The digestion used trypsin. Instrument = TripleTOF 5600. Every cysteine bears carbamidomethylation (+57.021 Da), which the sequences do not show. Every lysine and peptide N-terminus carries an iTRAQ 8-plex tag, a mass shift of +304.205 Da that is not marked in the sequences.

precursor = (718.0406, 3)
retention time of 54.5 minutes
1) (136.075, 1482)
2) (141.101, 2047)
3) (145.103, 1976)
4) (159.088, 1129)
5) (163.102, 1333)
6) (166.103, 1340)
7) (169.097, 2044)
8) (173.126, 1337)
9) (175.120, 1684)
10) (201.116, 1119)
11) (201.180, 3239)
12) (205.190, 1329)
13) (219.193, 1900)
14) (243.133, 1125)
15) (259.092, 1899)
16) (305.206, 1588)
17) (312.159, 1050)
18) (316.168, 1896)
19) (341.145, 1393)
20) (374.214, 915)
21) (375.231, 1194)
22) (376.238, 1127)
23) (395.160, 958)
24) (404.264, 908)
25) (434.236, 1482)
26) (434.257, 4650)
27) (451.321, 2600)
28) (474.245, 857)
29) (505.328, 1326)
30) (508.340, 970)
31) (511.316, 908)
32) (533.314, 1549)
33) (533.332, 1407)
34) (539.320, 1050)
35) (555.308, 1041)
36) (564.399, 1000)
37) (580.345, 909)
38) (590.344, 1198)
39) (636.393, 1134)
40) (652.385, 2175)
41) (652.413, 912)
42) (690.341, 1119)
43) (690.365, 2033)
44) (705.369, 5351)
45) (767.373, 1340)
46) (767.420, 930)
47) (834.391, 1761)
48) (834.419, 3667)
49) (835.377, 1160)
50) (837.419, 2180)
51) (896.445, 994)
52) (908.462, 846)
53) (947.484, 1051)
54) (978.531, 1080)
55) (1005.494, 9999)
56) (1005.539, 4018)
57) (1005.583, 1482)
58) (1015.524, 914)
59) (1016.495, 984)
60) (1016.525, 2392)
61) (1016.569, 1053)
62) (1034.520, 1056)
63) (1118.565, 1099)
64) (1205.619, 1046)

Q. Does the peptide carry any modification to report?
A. No reportable modification.

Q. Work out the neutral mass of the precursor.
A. Subtract 1.00728 from the m/z and multiply the result by 3: 2151.100 Da.

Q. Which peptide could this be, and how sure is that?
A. EVGDEISIPAFWESIR (0.99)

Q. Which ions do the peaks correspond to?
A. 175.120 y1, 375.231 y3, 434.257 b1, 505.328 a2, 533.332 b2, 590.344 b3, 690.365 y5, 705.369 b4, 834.419 b5, 837.419 y6, 908.462 y7, 947.484 b6, 1016.525 b7-H2O, 1034.520 b7, 1205.619 y10

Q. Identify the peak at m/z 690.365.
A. m/z: 690.365 | Ion: y5 | Description: the last 5 residues (WESIR), charge 1+

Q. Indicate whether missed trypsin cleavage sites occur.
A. The peptide contains none.

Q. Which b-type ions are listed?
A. b1, b2, b3, b4, b5, b6 and b7.